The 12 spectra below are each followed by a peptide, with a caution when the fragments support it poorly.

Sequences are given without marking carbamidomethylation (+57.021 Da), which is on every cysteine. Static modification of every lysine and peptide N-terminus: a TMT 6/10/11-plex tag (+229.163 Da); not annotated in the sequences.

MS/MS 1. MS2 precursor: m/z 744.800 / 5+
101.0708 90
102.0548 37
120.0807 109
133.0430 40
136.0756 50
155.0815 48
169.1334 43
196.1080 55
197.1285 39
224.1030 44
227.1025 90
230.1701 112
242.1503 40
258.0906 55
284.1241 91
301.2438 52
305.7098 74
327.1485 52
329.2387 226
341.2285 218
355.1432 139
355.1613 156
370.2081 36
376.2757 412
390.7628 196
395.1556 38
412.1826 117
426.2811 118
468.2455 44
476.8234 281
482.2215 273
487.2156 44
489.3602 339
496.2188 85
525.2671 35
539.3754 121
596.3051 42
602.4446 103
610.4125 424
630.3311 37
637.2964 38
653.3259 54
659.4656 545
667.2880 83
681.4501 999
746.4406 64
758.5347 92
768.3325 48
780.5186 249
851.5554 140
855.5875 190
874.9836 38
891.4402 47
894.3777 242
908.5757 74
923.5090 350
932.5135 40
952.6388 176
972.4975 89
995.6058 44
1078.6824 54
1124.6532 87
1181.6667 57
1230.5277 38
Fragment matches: 376.2757 y1, 489.3602 y2, 602.4446 y3, 659.4656 y4, 758.5347 y5, 855.5875 y6, 952.6388 y7, 476.8234 y7 2+, 972.4975 y16 2+, 329.2387 b1, 539.3754 b3, 610.4125 b4, 681.4501 b5, 780.5186 b6, 851.5554 b7, 908.5757 b8, 995.6058 b9, 1124.6532 b10, 1181.6667 b11, 1078.6824 y9-H3PO4, 746.4406 y13-H3PO4 2+, 874.9836 y15-H3PO4 2+, 923.5090 y16-H3PO4 2+, 301.2438 a1, 155.0815 int GP, 169.1334 int PV-CO, 197.1285 int PV, 227.1025 int PE, 242.1503 int QL, 258.0906 int PC, 284.1241 int EGP, 355.1432 int PPC, 355.1613 int PEQ, 370.2081 int QLQ, 412.1826 int GPEQ, 468.2455 int PEQL, 596.3051 int PEQLQ, 667.2880 int PPCPSQ, 101.0708 imm Q, 102.0548 imm E, 133.0430 imm C(cam), 230.1701 whole tag
Proposed peptide: VPLAAVAGSEGPEQLQPPCPSQTGS[Phospho]PPVGLIK (95%)
Mods: phosphorylation on S25; Calculated mass: 3718.9411 Da

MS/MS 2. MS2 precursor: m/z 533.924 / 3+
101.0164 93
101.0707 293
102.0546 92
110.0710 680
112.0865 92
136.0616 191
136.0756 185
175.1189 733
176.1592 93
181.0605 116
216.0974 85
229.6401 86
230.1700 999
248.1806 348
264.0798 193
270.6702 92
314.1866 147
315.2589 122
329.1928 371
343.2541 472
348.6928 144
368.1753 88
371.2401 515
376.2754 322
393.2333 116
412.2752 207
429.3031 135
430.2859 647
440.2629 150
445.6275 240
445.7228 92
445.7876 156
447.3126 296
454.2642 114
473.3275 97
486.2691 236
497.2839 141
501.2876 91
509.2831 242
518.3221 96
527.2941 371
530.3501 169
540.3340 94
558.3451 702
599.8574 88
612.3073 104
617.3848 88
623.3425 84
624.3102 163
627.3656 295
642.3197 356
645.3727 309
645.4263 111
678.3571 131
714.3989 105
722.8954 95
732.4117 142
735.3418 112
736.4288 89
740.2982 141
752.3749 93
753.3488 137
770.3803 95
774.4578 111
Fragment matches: 175.1189 y1, 371.2401 y3, 740.2982 y6, 343.2541 b1, 430.2859 b2, 558.3451 b3, 645.3727 b4, 732.4117 b5, 440.2629 y4-H3PO4, 527.2941 y5-H3PO4, 642.3197 y6-H3PO4, 770.3803 y7-H3PO4, 412.2752 b2-H2O, 540.3340 b3-H2O, 627.3656 b4-H2O, 714.3989 b5-H2O, 315.2589 a1, 530.3501 a3, 617.3848 a4, 216.0974 int SQ, 101.0707 imm Q, 112.0865 imm R-NH3, 230.1700 whole tag
Proposed peptide: LSQSSQDSS[Phospho]PVR (95%)
Mods: phosphorylation on S9; Calculated mass: 1598.7504 Da; Species: Rattus norvegicus

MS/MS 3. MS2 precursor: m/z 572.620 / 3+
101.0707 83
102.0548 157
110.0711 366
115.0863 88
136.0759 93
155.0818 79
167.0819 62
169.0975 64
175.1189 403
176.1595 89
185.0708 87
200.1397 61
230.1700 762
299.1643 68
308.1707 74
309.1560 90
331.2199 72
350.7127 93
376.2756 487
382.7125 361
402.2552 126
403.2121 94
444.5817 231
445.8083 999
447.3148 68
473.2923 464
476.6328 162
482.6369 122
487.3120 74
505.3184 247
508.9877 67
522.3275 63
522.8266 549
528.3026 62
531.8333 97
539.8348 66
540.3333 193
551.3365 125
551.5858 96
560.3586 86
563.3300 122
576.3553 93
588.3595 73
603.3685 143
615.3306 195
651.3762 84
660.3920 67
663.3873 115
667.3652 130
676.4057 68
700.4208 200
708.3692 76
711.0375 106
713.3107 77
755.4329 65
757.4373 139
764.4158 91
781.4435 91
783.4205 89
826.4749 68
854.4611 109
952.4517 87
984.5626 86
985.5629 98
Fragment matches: 376.2756 y1, 667.3652 y4, 764.4158 y5, 382.7125 y5 2+, 331.2199 b1, 713.3107 b4, 952.4517 b7, 603.3685 y4-CH4SO, 700.4208 y5-CH4SO, 350.7127 y5-CH4SO 2+, 528.3026 b3-H3PO4, 615.3306 b4-H3PO4, 783.4205 b6-H3PO4, 854.4611 b7-H3PO4, 101.0707 imm Q, 230.1700 whole tag
Proposed peptide: TQS[Phospho]SPAAPGSM[Oxidation]K (65%) or TQSS[Phospho]PAAPGSM[Oxidation]K (35%)
Species: Rattus norvegicus

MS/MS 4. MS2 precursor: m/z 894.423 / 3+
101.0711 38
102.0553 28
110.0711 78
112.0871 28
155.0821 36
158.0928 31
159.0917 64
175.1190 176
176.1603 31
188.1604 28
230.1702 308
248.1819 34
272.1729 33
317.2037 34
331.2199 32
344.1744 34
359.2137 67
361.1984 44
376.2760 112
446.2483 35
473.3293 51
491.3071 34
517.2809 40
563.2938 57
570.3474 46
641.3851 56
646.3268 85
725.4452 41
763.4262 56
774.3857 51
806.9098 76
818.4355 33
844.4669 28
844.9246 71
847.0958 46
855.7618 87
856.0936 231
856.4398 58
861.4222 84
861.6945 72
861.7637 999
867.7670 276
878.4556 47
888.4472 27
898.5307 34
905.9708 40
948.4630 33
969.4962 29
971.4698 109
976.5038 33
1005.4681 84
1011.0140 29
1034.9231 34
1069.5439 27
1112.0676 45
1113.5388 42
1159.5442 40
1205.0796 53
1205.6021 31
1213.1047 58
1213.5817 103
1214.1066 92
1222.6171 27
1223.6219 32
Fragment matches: 175.1190 y1, 361.1984 y2, 563.2938 y4, 359.2137 b1, 446.2483 b2, 517.2809 b3, 646.3268 b4, 774.3857 b5, 861.4222 b6, 1005.4681 b8, 1159.5442 b10, 806.9098 b14 2+, 158.0928 y1-NH3, 344.1744 y2-NH3, 971.4698 y8-H3PO4, 969.4962 y18-H3PO4 2+, 1205.0796 b21-H3PO4 2+, 331.2199 a1, 861.7637 prec-H3PO4 3+, 155.0821 int GP, 101.0711 imm Q, 102.0553 imm E, 112.0871 imm R-NH3, 159.0917 imm W, 230.1702 whole tag
Proposed peptide: ESAEQSSGPGPSLRPQNS[Phospho]TTWR (95%)
Mods: phosphorylation on S18; Calculated mass: 2680.2445 Da; Species: Rattus norvegicus

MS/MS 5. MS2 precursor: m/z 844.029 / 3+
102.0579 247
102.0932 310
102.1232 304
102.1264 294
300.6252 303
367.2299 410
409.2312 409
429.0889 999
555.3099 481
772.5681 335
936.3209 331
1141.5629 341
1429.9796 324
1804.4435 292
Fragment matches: 409.2312 y3, 367.2299 b1, 555.3099 b3, 1141.5629 b9, 936.3209 y7-H2O
Proposed peptide: HSTPSNSSNPSGPPS[Phospho]PNS[Phospho]PHR (30%) or HSTPSNSSNPS[Phospho]GPPSPNS[Phospho]PHR (10%)

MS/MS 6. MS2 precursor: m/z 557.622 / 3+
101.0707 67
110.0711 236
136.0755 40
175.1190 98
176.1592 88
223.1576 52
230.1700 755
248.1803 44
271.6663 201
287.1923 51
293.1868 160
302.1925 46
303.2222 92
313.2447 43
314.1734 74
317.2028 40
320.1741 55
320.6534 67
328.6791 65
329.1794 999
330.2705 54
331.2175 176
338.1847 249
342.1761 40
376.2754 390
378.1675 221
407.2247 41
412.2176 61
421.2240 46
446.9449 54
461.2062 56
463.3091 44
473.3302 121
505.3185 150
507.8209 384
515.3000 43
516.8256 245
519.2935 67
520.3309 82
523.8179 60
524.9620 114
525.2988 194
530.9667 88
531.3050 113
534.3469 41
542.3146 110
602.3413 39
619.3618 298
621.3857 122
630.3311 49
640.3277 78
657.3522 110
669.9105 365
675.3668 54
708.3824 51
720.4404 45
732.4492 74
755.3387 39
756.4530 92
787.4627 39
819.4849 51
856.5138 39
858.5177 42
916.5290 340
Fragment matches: 376.2754 y1, 505.3185 y2, 619.3618 y3, 732.4492 y4, 819.4849 y5, 916.5290 y6, 320.6534 b3 2+, 378.1675 b4 2+, 602.3413 y3-NH3, 271.6663 b3-H3PO4 2+, 657.3522 b4-H3PO4, 329.1794 b4-H3PO4 2+, 421.2240 b6-H3PO4 2+, 461.2062 b6-H2O 2+, 524.9620 prec-H3PO4 3+, 412.2176 int PSLN, 230.1700 whole tag, 525.2988 prec-H3PO4 3+ isotope
Proposed peptide: RSS[Phospho]DPSLNEK (70%) or RS[Phospho]SDPSLNEK (30%)
Species: Rattus norvegicus

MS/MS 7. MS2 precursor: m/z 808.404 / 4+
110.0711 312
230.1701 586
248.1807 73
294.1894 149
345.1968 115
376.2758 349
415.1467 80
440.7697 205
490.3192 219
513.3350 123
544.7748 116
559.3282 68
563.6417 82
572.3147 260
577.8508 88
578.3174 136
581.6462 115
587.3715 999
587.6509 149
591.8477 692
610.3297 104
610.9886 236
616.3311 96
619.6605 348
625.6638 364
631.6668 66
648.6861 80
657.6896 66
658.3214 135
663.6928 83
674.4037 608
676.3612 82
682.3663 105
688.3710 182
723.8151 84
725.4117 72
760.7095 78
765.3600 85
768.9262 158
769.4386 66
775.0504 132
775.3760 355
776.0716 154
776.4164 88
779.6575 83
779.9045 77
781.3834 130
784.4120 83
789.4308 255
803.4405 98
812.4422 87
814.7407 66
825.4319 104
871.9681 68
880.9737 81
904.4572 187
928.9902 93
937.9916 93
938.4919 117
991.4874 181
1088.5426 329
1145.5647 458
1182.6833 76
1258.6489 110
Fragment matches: 376.2758 y1, 490.3192 y2, 587.3715 y3, 294.1894 y3 2+, 674.4037 y4, 789.4308 y5, 904.4572 y6, 991.4874 y7, 1088.5426 y8, 544.7748 y8 2+, 1145.5647 y9, 1258.6489 y10, 345.1968 b1, 559.3282 b3, 688.3710 b4, 825.4319 b5, 1182.6833 b6, 591.8477 b6 2+, 658.3214 b13 3+, 725.4117 b9-H3PO4 2+, 768.9262 b10-H3PO4 2+, 812.4422 b11-H3PO4 2+, 880.9737 b12-H3PO4 2+, 937.9916 b13-H3PO4 2+, 415.1467 int PSDD, 110.0711 imm H, 230.1701 whole tag, 938.4919 b13-H3PO4 2+ isotope
Proposed peptide: DLTEHKPS[Phospho]TSSHNLGPSDDSPNK (55%) or DLTEHKPST[Phospho]SSHNLGPSDDSPNK (30%) or DLTEHKPSTS[Phospho]SHNLGPSDDSPNK (10%)
Species: Rattus norvegicus

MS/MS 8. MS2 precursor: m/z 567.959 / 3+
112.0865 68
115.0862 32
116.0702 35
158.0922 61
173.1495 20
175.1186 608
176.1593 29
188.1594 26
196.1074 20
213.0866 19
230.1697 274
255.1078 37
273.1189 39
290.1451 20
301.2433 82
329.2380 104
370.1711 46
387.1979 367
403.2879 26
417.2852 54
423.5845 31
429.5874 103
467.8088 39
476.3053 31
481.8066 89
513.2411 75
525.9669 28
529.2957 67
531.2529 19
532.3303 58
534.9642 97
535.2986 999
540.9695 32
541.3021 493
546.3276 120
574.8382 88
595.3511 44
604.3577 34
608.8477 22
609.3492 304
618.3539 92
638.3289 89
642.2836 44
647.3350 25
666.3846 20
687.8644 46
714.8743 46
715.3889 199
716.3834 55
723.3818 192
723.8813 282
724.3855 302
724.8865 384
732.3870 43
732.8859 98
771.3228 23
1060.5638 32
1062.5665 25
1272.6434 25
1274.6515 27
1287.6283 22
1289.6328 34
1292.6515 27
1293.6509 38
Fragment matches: 175.1186 y1, 290.1451 y2, 387.1979 y3, 329.2380 b1, 476.3053 b2, 417.2852 b3 2+, 481.8066 b4 2+, 546.3276 b5 2+, 574.8382 b6 2+, 158.0922 y1-NH3, 273.1189 y2-NH3, 370.1711 y3-NH3, 513.2411 y5-H3PO4, 642.2836 y6-H3PO4, 771.3228 y7-H3PO4, 638.3289 y9-H3PO4 2+, 609.3492 b7-H3PO4 2+, 715.3889 b9-H3PO4 2+, 301.2433 a1, 535.2986 prec-H3PO4 3+, 213.0866 int PD, 112.0865 imm R-NH3, 230.1697 whole tag
Proposed peptide: VFKEEGS[Phospho]PDR (99%)
Mods: phosphorylation on S7; Calculated mass: 1700.8540 Da; Species: Rattus norvegicus

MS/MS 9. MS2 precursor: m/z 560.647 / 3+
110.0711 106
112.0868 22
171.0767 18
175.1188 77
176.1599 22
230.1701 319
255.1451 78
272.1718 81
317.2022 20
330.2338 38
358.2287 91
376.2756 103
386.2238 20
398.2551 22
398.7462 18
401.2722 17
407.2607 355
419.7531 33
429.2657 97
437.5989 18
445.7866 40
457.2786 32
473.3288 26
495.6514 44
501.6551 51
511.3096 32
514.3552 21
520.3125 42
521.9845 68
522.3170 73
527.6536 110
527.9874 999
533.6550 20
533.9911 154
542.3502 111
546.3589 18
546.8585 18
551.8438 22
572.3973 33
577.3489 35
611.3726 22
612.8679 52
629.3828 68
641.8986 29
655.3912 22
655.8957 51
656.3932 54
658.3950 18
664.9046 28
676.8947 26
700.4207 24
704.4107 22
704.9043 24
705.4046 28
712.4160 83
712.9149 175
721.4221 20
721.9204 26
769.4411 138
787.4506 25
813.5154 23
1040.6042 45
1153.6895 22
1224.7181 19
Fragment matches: 175.1188 y1, 272.1718 y2, 813.5154 y5, 407.2607 y5 2+, 358.2287 b1, 429.2657 b2, 542.3502 b3, 629.3828 b4, 700.4207 b5, 255.1451 y2-NH3, 398.2551 y5-H2O 2+, 398.7462 y5-NH3 2+, 1040.6042 y8-H3PO4, 1153.6895 y9-H3PO4, 577.3489 y9-H3PO4 2+, 1224.7181 y10-H3PO4, 612.8679 y10-H3PO4 2+, 611.3726 b4-H2O, 769.4411 b6-H3PO4, 655.8957 b9-H3PO4 2+, 330.2338 a1, 401.2722 a2, 514.3552 a3, 527.9874 prec-H3PO4 3+, 112.0868 imm R-NH3, 230.1701 whole tag, 656.3932 b9-H3PO4 2+ isotope
Proposed peptide: QALSAS[Phospho]PSKPR (98%)
Mods: phosphorylation on S6; Calculated mass: 1678.9173 Da; Species: Rattus norvegicus

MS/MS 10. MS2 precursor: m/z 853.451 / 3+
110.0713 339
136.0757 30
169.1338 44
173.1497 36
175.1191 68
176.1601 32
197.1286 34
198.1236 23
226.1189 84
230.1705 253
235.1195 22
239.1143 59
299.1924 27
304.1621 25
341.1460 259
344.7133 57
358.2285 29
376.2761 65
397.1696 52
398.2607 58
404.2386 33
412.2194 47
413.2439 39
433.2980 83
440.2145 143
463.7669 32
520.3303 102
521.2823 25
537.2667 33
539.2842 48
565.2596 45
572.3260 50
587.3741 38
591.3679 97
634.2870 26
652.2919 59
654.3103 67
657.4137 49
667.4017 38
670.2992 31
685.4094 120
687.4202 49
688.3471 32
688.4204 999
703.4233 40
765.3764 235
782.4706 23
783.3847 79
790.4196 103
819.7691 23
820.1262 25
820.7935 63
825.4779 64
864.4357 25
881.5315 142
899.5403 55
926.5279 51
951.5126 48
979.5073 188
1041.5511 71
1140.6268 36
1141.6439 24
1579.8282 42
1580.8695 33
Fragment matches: 376.2761 y1, 433.2980 y2, 520.3303 y3, 591.3679 y4, 688.4204 y5, 344.7133 y5 2+, 825.4779 y6, 413.2439 y6 2+, 926.5279 y7, 463.7669 y7 2+, 1041.5511 y8, 521.2823 y8 2+, 1140.6268 y9, 1579.8282 y13, 790.4196 y13 2+, 397.1696 b1, 670.2992 b4, 783.3847 b5, 979.5073 b7, 404.2386 y6-H2O 2+, 398.2607 b2-H3PO4, 565.2596 b3-H2O, 572.3260 b4-H3PO4, 652.2919 b4-H2O, 685.4094 b5-H3PO4, 765.3764 b5-H2O, 881.5315 b7-H3PO4, 951.5126 a7, 820.7935 prec-H3PO4 3+, 169.1338 int PV-CO, 197.1286 int PV, 198.1236 int PQ-CO, 226.1189 int PQ, 235.1195 int HP, 239.1143 int TH, 341.1460 int PQD, 440.2145 int VPQD, 537.2667 int PVPQD, 539.2842 int PQDVV, 654.3103 int PQDVVD, 110.0713 imm H, 230.1705 whole tag
Proposed peptide: S[Phospho]VSSIPVPQDVVDTHPASGK (99%)
Mods: phosphorylation on S1; Calculated mass: 2557.3195 Da

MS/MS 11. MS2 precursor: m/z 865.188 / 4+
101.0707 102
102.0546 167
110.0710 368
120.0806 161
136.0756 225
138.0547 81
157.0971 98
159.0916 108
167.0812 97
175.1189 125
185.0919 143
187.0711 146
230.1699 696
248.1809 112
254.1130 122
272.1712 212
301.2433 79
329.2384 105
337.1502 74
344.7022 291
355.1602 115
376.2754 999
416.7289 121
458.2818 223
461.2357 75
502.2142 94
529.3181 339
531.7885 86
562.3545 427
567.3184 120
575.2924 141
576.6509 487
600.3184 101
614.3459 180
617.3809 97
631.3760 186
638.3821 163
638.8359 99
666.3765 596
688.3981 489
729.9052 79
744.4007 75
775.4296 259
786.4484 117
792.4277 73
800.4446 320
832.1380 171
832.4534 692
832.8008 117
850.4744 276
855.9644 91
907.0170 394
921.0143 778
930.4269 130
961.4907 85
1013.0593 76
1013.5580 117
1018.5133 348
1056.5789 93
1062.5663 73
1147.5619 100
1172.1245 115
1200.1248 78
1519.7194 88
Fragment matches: 376.2754 y1, 562.3545 y2, 930.4269 y6, 329.2384 b1, 458.2818 b2, 529.3181 b3, 666.3765 b4, 638.8359 b9 2+, 800.4446 b12 2+, 576.6509 b13 3+, 921.0143 b14 2+, 614.3459 b14 3+, 1013.0593 b16 2+, 1056.5789 b17 2+, 1200.1248 b20 2+, 631.3760 y3-H3PO4, 688.3981 y4-H3PO4, 344.7022 y4-H3PO4 2+, 775.4296 y5-H3PO4, 832.4534 y6-H3PO4, 416.7289 y6-H3PO4 2+, 961.4907 y7-H3PO4, 1018.5133 y8-H3PO4, 1147.5619 y9-H3PO4, 1519.7194 y13-H3PO4, 855.9644 b13-NH3 2+, 301.2433 a1, 638.3821 a4, 157.0971 int PS-CO, 167.0812 int PS-H2O, 185.0919 int PS, 187.0711 int EG, 502.2142 int PSSTE, 101.0707 imm Q, 102.0546 imm E, 110.0710 imm H, 159.0916 imm W, 230.1699 whole tag, 1013.5580 b16 2+ isotope
Proposed peptide: VEAHPENNRPIIQIPSSTEGEGSGS[Phospho]WK (99%)
Mods: phosphorylation on S25; Calculated mass: 3456.7081 Da; Species: Rattus norvegicus

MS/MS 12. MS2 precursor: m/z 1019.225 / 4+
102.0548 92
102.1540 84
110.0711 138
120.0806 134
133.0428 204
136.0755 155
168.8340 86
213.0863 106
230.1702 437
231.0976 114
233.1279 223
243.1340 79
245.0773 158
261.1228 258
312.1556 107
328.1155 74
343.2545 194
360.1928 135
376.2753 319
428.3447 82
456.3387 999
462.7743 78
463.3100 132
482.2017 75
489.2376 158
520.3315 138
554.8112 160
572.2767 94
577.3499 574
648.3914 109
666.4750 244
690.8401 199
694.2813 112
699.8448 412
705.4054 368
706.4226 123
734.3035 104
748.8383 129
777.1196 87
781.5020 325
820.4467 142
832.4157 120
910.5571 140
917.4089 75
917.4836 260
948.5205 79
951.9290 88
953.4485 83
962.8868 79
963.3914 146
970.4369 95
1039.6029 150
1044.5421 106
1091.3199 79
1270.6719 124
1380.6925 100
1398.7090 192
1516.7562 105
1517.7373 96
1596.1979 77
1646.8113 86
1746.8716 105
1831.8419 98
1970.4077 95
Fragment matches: 376.2753 y1, 463.3100 y2, 520.3315 y3, 577.3499 y4, 648.3914 y5, 705.4054 y6, 820.4467 y7, 917.4836 y8, 748.8383 y15 2+, 343.2545 b1, 456.3387 b2, 666.4750 b4, 781.5020 b5, 910.5571 b6, 1039.6029 b7, 1270.6719 b9, 1398.7090 y15-H3PO4, 699.8448 y15-H3PO4 2+, 428.3447 a2, 213.0863 int PD, 231.0976 int ET, 233.1279 int PY-CO, 243.1340 int LE, 245.0773 int DE, 261.1228 int PY, 360.1928 int PYV, 489.2376 int PYVE, 102.0548 imm E, 133.0428 imm C(cam), 136.0755 imm Y, 230.1702 whole tag
Proposed peptide: LIPLDEECAMDETPYVETLEPGGSGGS[Phospho]PDGAGGSK (70%) or LIPLDEECAMDETPYVETLEPGGS[Phospho]GGSPDGAGGSK (15%)
Species: Rattus norvegicus

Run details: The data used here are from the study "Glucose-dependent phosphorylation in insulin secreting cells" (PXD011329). Organism(s): Rattus norvegicus. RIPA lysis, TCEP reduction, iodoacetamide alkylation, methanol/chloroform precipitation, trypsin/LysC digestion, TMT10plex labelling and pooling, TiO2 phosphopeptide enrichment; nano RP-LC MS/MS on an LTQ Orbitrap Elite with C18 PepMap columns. Cleavage enzyme: trypsin. These spectra were measured on LTQ Orbitrap Elite.